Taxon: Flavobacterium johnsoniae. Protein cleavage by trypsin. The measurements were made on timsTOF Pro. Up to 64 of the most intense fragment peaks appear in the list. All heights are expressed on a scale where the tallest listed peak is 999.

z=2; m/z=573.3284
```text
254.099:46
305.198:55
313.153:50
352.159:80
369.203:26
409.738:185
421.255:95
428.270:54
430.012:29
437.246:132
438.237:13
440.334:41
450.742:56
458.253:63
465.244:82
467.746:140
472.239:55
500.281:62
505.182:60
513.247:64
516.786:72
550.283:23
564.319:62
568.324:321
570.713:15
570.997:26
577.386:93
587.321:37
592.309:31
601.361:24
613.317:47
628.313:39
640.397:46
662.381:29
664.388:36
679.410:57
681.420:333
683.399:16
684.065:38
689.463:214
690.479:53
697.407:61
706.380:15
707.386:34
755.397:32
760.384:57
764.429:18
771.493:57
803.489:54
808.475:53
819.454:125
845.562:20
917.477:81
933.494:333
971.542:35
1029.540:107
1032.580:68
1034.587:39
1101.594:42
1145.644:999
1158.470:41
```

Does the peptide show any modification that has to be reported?
No.

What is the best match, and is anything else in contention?
IVDHLFVFR - 0.99

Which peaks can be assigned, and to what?
| m/z | ion |
|---|---|
| 1145.644 | precursor |
| 681.420 | y5 |
| 933.494 | y7 |
| 568.324 | y4 |
| 409.738 | y6^2+ |
| 421.255 | y3 |
| 465.244 | b4 |
| 516.786 | y8^2+ |
| 1032.580 | y8 |
| 513.247 | DHLF internal |
| 458.253 | y7-H2O^2+ |
| 564.319 | precursor-H2O^2+ |
| 664.388 | y5-NH3 |
| 971.542 | b8 |
| 707.386 | b6-H2O |

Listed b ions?
b4 and b8.

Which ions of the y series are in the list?
y3, y4, y5, y6, y7 and y8.